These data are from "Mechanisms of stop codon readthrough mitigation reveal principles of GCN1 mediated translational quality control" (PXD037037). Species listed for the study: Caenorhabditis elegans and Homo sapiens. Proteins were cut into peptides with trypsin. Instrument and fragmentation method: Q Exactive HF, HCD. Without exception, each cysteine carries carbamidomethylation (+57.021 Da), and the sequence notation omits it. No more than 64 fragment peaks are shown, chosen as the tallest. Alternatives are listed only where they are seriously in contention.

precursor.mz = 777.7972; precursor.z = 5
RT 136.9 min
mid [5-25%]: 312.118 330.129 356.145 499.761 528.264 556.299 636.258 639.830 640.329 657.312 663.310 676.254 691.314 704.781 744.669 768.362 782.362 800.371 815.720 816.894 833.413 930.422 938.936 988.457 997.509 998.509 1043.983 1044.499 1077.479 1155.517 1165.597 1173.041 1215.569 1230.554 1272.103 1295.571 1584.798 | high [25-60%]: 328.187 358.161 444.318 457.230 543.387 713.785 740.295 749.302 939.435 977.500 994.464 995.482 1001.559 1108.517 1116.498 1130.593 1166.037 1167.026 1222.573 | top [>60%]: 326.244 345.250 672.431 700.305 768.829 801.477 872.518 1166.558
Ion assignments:
345.250	y3
444.318	y4
543.387	y5
672.431	y6
801.477	y7
872.518	y8
1001.559	y9
1130.593	y10
1584.798	y14
997.509	y27^3
326.244	b3
312.118	EEA-H2O internal
328.187	IVD internal
330.129	EEA internal
356.145	EPE internal
358.161	EEV internal
457.230	IVDE internal
ID: IVIVDEPEVVHEAAPEEVHHAPEEVEEAEEVVVVK (prob. 0.90)
Modifications: none | Calculated monoisotopic mass: 3883.9367 Da | Precursor mass error: +3.3 ppm | Matched intensity: 38% | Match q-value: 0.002 | From protein: Secreted protein (CELE_F59B1.2, O61880) | Residues: 48-82 | Stretches of unproven order: I1-I3, V4-E8, V9-A21, P22-V25, V33-K35